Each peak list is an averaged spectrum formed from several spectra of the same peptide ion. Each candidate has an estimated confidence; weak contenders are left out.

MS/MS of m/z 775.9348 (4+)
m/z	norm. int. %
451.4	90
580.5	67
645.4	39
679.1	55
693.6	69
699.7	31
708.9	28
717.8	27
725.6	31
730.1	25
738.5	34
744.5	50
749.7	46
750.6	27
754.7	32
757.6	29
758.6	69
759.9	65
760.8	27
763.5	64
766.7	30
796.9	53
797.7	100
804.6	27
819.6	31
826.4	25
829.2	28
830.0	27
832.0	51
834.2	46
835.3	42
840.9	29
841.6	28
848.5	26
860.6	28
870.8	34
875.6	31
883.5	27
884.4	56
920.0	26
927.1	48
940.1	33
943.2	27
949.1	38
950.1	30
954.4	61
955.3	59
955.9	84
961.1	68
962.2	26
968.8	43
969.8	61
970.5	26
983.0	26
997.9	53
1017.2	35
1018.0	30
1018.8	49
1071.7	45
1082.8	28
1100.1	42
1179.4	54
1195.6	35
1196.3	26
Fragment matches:
451.4 → y1
580.5 → y2
693.6 → y3
834.2 → y12++
969.8 → y15++
1071.7 → y17++
1100.1 → y18++
1179.4 → y20++
744.5 → b5
717.8 → b13++
949.1 → b17++
Possible identities:
#1 [iTRAQ8plex]-AGVLVGTGM[Oxidation]GGLTVFSEGVQNLIEK[iTRAQ8plex], 0.90
Modified residues: an iTRAQ 8-plex tag on the N-terminus, oxidation on M9 and an iTRAQ 8-plex tag on K25
Molecular formula: C123[13C]14H230N34[15N]2O42S
Calculated mass: 3099.7099 Da
Matched intensity: 22%
Source protein: 3-oxoacyl-[acyl-carrier-protein] synthase I, chloroplastic (KAS1, P52410)
Location: 161-185
Taxon: Arabidopsis thaliana

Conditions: Biological source: Arabidopsis thaliana. MS/MS fragmentation: CID. Low-resolution MS/MS; allow 0.5 m/z on fragment masses.